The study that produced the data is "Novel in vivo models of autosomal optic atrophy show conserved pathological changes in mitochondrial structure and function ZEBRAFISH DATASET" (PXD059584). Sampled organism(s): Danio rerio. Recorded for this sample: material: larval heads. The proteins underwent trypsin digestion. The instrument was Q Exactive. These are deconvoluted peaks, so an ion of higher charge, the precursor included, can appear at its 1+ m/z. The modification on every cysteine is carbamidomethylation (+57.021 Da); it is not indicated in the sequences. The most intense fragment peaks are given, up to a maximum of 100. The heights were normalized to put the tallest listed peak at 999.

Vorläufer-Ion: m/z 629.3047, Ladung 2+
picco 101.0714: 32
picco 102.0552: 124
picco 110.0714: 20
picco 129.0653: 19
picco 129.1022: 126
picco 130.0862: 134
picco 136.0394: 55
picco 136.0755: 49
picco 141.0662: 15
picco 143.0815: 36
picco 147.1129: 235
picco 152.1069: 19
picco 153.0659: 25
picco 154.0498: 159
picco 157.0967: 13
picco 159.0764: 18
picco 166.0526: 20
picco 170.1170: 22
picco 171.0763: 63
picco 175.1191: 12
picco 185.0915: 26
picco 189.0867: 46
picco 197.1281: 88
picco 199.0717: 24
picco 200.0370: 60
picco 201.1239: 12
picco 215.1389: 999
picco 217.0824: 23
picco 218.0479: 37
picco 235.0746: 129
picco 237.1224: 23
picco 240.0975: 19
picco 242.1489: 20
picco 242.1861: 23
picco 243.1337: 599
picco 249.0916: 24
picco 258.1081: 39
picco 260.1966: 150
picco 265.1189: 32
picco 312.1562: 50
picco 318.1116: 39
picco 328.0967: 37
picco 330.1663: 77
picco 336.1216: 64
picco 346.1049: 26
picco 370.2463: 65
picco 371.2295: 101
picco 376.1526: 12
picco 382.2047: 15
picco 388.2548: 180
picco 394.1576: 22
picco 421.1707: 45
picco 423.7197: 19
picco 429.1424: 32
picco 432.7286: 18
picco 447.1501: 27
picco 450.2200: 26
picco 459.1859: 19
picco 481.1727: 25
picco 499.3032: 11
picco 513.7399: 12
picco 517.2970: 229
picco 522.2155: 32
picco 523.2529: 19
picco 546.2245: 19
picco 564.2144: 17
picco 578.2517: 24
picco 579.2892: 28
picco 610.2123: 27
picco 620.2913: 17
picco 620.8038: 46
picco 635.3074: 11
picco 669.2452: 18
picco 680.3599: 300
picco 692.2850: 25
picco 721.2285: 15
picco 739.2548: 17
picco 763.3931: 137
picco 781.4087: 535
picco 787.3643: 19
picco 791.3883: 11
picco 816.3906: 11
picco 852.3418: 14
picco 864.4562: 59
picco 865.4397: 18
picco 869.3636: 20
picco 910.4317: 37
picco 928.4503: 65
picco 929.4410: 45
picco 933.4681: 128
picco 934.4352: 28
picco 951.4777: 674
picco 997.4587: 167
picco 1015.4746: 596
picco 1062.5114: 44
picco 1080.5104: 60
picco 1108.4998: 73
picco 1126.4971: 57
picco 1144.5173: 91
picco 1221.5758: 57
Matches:
1. LESM(ox)TYEQLK (almost certain, 99%)
Bonds covered: 9 of 9; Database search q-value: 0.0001; Order not fixed by the main ion series: none
Annotation:
147.11	y_1
260.20	y_2
388.25	y_3
517.30	y_4
680.36	y_5
781.41	y_6
928.45	y_7
1015.47	y_8
1144.52	y_9
243.13	b_2
330.17	b_3
578.25	b_5
129.10	y_1-18
130.09	y_1-17
242.19	y_2-18
370.25	y_3-18
371.23	y_3-17
763.39	y_6-18
382.20	y_6-18^2
910.43	y_7-18
951.48	y_8-64
997.46	y_8-18
1126.50	y_9-18
312.16	b_3-18
459.19	b_4-18
852.34	b_7-18
215.14	a_2
189.09	int(ES-28)
199.07	int(ES-18)
217.08	int(ES)
235.07	int(SM(ox))
237.12	int(TY-28)
240.10	int(EQ-18)
242.15	int(QL)
249.09	int(M(ox)T)
258.11	int(EQ)
265.12	int(TY)
318.11	int(SM(ox)T-18)
336.12	int(SM(ox)T)
376.15	int(TYE-18)
394.16	int(TYE)
421.17	int(YEQ)
522.22	int(TYEQ)
101.07	immonium Q
102.06	immonium E
136.08	immonium Y